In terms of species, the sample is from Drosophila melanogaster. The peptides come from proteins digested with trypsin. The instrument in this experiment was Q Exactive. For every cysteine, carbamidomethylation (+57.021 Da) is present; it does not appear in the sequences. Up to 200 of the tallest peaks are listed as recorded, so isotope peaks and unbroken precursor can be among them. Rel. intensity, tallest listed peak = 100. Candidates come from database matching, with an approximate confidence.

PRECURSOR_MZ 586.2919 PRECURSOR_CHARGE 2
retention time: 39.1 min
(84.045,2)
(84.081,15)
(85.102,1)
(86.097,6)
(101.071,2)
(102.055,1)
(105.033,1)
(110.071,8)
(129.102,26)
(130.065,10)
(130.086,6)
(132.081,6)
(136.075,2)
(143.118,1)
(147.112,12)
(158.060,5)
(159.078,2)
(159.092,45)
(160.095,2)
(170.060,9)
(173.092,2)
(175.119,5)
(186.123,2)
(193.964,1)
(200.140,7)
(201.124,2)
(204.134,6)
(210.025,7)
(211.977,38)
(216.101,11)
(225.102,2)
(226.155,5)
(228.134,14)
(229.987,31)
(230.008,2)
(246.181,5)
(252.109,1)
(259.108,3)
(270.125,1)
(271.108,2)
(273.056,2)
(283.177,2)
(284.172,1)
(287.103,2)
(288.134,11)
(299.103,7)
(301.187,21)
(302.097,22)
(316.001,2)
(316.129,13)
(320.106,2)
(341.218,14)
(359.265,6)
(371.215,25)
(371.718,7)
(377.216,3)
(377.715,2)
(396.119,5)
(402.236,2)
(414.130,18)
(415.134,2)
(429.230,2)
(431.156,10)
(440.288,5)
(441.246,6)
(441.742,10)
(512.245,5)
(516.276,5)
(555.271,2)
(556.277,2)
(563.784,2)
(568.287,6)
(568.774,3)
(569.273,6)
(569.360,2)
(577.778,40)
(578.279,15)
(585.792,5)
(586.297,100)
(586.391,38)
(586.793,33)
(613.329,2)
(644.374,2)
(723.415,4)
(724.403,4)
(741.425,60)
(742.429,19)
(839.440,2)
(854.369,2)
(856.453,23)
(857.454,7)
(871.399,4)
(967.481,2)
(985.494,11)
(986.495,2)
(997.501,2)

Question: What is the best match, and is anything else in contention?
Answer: WEDPKNTPGK
Reliability: firm, 99%

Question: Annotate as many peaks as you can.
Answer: 741.425 y7 | 159.092 imm. W | 577.778 p-NH3++ | 129.102 y1-H2O | 371.215 y7++ | 856.453 y8 | 301.187 y3 | 742.429 y7 iso1 | 578.279 p-NH3++ iso1 | 84.081 imm. K-NH3 | 316.129 b2 | 147.112 y1 | 288.134 a2 | 985.494 y9 | 431.156 b3 | 371.718 y7++ iso1 | 857.454 y8 iso1 | 441.246 int PKNT | 130.086 y1-NH3 | 204.134 y2 | 516.276 y5 | 226.155 int PK | 871.399 b7 | 723.415 y7-H2O | 724.403 y7-NH3 | 967.481 y9-H2O | 283.177 y3-H2O | 186.123 y2-H2O | 84.045 imm. E-H2O | 854.369 b7-NH3 | 402.236 y4 | 644.374 y6 | 160.095 imm. W iso1 | 986.495 y9 iso1 | 102.055 imm. E

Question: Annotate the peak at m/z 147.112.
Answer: m/z 147.112 represents y1, namely the last residue (K), charge 1+.